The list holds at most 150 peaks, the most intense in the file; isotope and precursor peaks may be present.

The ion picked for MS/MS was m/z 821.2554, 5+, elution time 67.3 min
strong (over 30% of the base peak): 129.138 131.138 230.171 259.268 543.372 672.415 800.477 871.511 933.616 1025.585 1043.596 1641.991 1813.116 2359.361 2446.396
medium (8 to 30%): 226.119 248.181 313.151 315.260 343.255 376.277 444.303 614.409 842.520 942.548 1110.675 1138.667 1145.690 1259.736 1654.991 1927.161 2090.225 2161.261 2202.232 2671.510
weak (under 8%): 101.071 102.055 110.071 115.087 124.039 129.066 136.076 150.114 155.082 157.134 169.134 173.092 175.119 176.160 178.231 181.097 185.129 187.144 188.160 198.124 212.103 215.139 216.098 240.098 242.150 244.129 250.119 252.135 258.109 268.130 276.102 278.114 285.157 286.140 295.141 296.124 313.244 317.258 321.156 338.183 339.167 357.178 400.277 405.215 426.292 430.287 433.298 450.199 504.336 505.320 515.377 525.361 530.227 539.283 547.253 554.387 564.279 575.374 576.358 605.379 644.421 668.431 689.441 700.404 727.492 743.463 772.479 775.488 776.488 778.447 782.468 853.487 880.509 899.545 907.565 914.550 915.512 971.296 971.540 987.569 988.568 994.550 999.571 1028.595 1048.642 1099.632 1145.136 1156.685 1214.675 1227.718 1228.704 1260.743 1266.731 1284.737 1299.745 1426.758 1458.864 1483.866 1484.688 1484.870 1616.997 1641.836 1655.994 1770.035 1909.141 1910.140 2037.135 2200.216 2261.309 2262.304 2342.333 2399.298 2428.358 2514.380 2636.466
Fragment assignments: 376.277 y1 +K[TMT6plex], 505.320 y2 +E, 576.358 y3 +A, 933.616 y4 +K[TMT6plex], 1048.642 y5 +D, 1145.690 y6 +P, 1259.736 y7 +N, 1616.997 y8 +K[TMT6plex], 1813.116 y10 +PV, 1927.161 y11 +N, 2090.225 y12 +Y, 2161.261 y13 +A, 2359.361 y15 +PT, 2446.396 y16 +S, 2671.510 y18 +PQ, 343.255 b1 +[TMT6plex]-L, 444.303 b2 +T, 543.372 b3 +V, 672.415 b4 +E, 800.477 b5 +Q, 871.511 b6 +A, 942.548 b7 +A, 1043.596 b8 +T, 1156.685 b9 +L, 1227.718 b10 +A, 1284.737 b11 +G, 1909.141 y11-H2O, 1910.140 y11-NH3, 2342.333 y15-NH3, 426.292 b2-H2O, 525.361 b3-H2O, 782.468 b5-H2O, 1025.585 b8-H2O, 1138.667 b9-H2O, 1266.731 b11-H2O, 315.260 a1, 515.377 a3, 644.421 a4, 772.479 a5, 914.550 a7, 129.066 internal AG, 155.082 internal AT-H2O, 157.134 internal LA-CO, 173.092 internal AT, 185.129 internal LA, 187.144 internal TL-CO, 198.124 internal PQ-CO, 212.103 internal NP, 215.139 internal TL, 216.098 internal QS, 226.119 internal PQ, 240.098 internal EQ-H2O, 242.150 internal LAG, 244.129 internal AAT, 250.119 internal YN-CO, 258.109 internal EQ, 268.130 internal SPT-H2O, 276.102 internal AGM[Oxidation], 278.114 internal YN, 286.140 internal SPT, 295.141 internal PQS-H2O, 313.151 internal PQS, 339.167 internal VEQ-H2O, 357.178 internal VEQ, 450.199 internal TAYN, 547.253 internal PTAYN, 554.387 internal PVK[TMT6plex], 668.431 internal NPVK[TMT6plex], 880.509 internal PVK[TMT6plex]NPD, 101.071 imm Q, 102.055 imm E, 136.076 imm Y, 230.171 tag ion, 129.138 reporter ion, 131.138 reporter ion, 1260.743 y7 iso1
Call: [TMT6plex]-LTVEQAATLAGM[Oxidation]PQSPTAYNPVK[TMT6plex]NPDK[TMT6plex]AEK[TMT6plex]
ID confidence: 99%
PTMs: a TMT 6/10/11-plex tag on the N-terminus, oxidation on M12, a TMT 6/10/11-plex tag on K23, a TMT 6/10/11-plex tag on K27 and a TMT 6/10/11-plex tag on K30 | Calculated monoisotopic mass: 4101.2592 Da | Mass error: -4.5 ppm | Intensity explained: 70% | Protein match: Penicillin-binding protein 1A/1B (ponA, P39793) | Position in protein: 221-250 | Species: Bacillus subtilis
Likely interfering peptide: [TMT6plex]-LSIAIDGPAAAGK[TMT6plex], 2+, precursor 821.50. Ions: 430.287 b2, 433.298 y2, 504.336 y3, 575.374 y4, 614.409 b4, 727.492 b5, 743.463 y6, 842.520 b6, 899.545 b7, 915.512 y8, 1028.595 y9, 1099.632 y10, 1299.745 y12

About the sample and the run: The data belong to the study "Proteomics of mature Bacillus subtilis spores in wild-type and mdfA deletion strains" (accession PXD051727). Sample origin: Bacillus subtilis PY79. Experimental condition: strain: PY79; material: mature spores; extract: high pH reversed-phase peptide fraction; fraction: 6. For digestion, trypsin was used. Instrument: Orbitrap Fusion.